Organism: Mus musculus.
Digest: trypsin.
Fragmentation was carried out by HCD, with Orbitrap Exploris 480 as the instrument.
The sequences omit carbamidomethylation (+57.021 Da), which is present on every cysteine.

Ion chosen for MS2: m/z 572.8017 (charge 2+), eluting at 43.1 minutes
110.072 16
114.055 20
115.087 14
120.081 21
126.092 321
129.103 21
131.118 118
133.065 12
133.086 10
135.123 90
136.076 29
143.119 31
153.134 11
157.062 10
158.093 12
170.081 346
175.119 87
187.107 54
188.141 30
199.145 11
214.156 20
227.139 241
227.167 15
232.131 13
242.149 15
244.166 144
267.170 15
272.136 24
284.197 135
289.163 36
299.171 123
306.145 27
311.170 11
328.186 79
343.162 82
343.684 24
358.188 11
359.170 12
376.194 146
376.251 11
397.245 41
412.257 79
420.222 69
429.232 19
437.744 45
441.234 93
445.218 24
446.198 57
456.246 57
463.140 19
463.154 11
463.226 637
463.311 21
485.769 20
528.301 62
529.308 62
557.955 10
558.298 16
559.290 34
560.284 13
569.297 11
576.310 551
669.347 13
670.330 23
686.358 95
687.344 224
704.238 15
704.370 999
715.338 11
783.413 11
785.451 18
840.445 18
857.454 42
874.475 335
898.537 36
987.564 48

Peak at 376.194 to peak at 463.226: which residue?
Here the gap is 87.032, a match for serine (S) with its residue mass of 87.032.

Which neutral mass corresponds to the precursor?
1143.589 Da; that is (m/z − 1.00728) times 2.

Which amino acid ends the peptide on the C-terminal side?
R, arginine.

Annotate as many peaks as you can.
175.119: y1 +R, 289.163: y2 +N, 376.194: y3 +S, 463.226: y4 +S, 576.310: y5 +I, 704.370: y6 +Q, 114.055: b1 +[Acetyl]-A, 227.139: b2 +L, 441.234: b3 +K[Malonyl], 569.297: b4 +Q, 158.093: y1-NH3, 272.136: y2-NH3, 359.170: y3-NH3, 445.218: y4-H2O, 446.198: y4-NH3, 558.298: y5-H2O, 686.358: y6-H2O, 687.344: y6-NH3, 343.684: y6-H2O++, 199.145: a2, 214.156: QI-CO internal, 242.149: QI internal, 328.186: LK[Malonyl] internal, 343.162: K[Malonyl]Q internal, 456.246: LK[Malonyl]Q internal

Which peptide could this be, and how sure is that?
[Acetyl]-ALK[Malonyl]QISSNR - very high

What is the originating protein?
S-formylglutathione hydrolase (Esd, Q9R0P3), residues 2 to 10.

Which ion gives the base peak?
The peak at m/z 704.370 is the ion y6, which here means the last 6 residues (QISSNR), charge 1+.